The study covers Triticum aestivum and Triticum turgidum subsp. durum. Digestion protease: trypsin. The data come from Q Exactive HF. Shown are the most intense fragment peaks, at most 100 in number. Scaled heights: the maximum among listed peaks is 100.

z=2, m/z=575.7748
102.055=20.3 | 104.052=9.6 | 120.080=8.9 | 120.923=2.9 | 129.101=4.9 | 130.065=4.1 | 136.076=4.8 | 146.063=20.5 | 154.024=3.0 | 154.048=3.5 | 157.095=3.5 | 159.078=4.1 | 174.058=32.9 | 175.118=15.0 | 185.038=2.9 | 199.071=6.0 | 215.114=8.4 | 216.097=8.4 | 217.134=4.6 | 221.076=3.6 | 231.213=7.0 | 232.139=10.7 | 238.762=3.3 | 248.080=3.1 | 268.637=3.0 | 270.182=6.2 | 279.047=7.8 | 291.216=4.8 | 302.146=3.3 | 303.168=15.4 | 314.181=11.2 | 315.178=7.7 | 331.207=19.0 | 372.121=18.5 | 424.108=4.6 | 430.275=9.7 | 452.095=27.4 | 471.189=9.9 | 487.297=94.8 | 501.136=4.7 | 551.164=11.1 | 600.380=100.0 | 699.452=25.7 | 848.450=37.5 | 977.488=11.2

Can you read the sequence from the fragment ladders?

The precursor ion (m/z 575.7748, charge 2+) has a neutral mass of 1149.535 Da.

y series | from C-terminus | start H2O + H+ (19.018):
y1 175.118: +156.100 = R
y2 232.139: +57.021 = G
y3 331.207: +99.068 = V
y4 430.275: +99.068 = V
y5 487.297: +57.022 = G
y6 600.380: +113.083 = L/I
y7 699.452: +99.072 = V
y8 848.450: +148.998 = C(+45.99)
y9 977.488: +129.038 = E
Mass difference, last y ion to MH+: 173.05 = M with the terminal +42.01

The b series goes from the N-terminus, and its starting value is a proton (1.007):
b1 174.058: +173.051 = M with the terminal +42.01
b3 452.095: +278.037 = tentatively C(+45.99) + E, order unknown
b4 551.164: +99.069 = V

This spectrum was matched to [Acetyl]-MEC[Methylthio]VIGVVGR, which has a computed mass of 1149.534 Da. Note that the steps do not separate L from I.

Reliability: near certain
Explained peaks: 102.055 Imm-E | 104.052 Imm-M | 129.101 int GV-CO | 146.063 a1+ | 157.095 int GV | 174.058 b1+ | 175.118 y1+ | 215.114 y2-NH3+ | 232.139 y2+ | 270.182 int VIG | 279.047 int EC[Methylthio] | 314.181 y3-NH3+ | 331.207 y3+ | 430.275 y4+ | 452.095 b3+ | 487.297 y5+ | 551.164 b4+ | 600.380 y6+ | 699.452 y7+ | 848.450 y8+ | 977.488 y9+